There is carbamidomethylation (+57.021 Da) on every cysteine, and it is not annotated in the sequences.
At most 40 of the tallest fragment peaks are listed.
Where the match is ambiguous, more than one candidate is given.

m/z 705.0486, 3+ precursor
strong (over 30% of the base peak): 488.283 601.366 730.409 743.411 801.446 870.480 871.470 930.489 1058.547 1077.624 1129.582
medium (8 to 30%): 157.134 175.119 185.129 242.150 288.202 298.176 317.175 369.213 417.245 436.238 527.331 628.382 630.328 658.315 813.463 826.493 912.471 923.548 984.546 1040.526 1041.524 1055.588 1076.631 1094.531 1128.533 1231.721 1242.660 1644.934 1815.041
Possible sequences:
* MKGLEAIQLAQEAEIAELR | 0.99
PTMs: none
Calculated monoisotopic mass: 2112.1249 Da
Error: -0.4 ppm
Matched intensity: 70%
Bond coverage: 13 of 18
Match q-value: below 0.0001
Stretches of unproven order: M1-A6
Ions assigned:
175.119: y1 +R
288.202: y2 +L
417.245: y3 +E
488.283: y4 +A
601.366: y5 +I
730.409: y6 +E
801.446: y7 +A
930.489: y8 +E
1058.547: y9 +Q
1129.582: y10 +A
1242.660: y11 +L
630.328: b6
743.411: b7 +I
871.470: b8 +Q
436.238: b8(2+)
984.546: b9 +L
1055.588: b10 +A
912.471: y8-18
1041.524: y9-17
157.134: internal AI-28
185.129: internal AI
242.150: internal IQ

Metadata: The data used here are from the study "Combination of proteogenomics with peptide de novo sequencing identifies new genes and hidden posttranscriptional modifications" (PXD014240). Sample source (organism): Sordaria macrospora. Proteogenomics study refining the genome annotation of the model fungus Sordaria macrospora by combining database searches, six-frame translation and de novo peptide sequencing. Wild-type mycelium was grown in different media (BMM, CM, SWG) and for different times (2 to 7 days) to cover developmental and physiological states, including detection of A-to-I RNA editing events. Sample details: strain: R19027 (wild type); genotype: wild type; genome: PRJNA391581; material: mycelium; time: 7 days; medium: BMM liquid medium; method: trypsin digestion, pH 8. The sample was digested using trypsin.